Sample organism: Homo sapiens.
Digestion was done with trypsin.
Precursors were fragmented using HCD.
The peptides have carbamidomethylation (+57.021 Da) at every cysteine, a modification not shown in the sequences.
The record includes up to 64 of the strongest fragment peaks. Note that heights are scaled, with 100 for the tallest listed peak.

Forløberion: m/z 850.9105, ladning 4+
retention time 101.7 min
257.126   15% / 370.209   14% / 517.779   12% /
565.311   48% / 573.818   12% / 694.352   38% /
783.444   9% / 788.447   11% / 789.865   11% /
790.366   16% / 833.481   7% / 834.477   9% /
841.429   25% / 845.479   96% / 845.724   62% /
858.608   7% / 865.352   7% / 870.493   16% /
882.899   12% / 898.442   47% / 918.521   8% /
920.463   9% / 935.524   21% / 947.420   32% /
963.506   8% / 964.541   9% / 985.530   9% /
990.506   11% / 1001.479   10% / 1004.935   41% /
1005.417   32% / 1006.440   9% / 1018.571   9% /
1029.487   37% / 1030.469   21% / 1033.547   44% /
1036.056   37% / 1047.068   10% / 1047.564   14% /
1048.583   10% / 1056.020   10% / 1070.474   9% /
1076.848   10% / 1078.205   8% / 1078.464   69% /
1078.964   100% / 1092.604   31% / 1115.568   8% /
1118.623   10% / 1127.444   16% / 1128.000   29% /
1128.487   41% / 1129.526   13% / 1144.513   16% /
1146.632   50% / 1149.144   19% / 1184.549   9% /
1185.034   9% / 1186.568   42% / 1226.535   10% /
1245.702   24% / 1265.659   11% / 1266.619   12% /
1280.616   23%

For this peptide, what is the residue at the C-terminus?
Arginine, i.e. R.

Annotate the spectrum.
ion	m/z
y4	565.311
b10^2	573.818
y5	694.352
b7	783.444
y12^2	789.865
y12^2+i	790.366
y6	841.429
b8	870.493
y14^2	882.899
y7	898.442
y15^2	947.420
y16^2	1004.935
y8	1029.487
b9	1033.547
y26^3	1076.848
y17^2	1078.464
y17^2+i	1078.964
y18^2	1128.000
y9	1144.513
b10	1146.632
y19^2	1184.549
b20^2	1186.568
b11	1245.702
b22^2	1280.616

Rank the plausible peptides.
ATNLQRVSYLVFDEADRMFDMGFEYQVR
Certainty: firm

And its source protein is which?
ATP-dependent RNA helicase DDX42 (DDX42, Q86XP3), residues 395 to 422.

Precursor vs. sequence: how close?
With a calculated m/z of 850.9077, the error comes to +3.3 ppm.

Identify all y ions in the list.
y4, y5, y6, y7, y8, y9, y12, y14, y15, y16, y17, y18, y19 and y26.